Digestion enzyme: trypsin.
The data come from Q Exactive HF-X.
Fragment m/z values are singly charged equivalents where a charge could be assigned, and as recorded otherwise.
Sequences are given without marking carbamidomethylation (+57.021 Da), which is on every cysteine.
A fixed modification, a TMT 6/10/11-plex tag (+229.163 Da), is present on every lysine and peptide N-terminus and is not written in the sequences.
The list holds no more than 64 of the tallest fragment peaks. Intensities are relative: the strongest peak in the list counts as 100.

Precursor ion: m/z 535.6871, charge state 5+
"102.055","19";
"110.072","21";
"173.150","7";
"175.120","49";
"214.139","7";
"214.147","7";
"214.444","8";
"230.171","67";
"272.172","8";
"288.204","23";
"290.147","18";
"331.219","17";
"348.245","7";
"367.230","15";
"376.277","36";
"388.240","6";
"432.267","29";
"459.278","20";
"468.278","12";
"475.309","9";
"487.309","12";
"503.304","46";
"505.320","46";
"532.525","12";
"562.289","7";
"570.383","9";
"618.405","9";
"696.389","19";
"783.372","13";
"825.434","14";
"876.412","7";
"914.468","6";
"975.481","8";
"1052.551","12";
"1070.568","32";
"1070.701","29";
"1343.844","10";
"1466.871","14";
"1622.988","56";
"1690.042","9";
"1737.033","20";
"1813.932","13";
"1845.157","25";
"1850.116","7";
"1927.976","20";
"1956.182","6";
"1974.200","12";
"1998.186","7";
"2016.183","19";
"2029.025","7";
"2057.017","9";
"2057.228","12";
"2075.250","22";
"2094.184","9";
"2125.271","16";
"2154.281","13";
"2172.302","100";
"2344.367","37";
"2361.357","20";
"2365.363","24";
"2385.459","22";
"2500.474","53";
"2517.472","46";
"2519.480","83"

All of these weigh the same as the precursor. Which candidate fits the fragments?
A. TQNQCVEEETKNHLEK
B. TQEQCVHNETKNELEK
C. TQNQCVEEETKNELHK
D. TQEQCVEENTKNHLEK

Best fit: B

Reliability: 99%
Marked peaks:
376.277	y1
505.320	y2
618.405	y3
331.219	b1
459.278	b2
876.412	b5
975.481	b6
1813.932	b11
1927.976	b12
2057.017	b13
487.309	y2-H2O
2029.025	a13
102.055	imm. E
110.072	imm. H
230.171	tag ion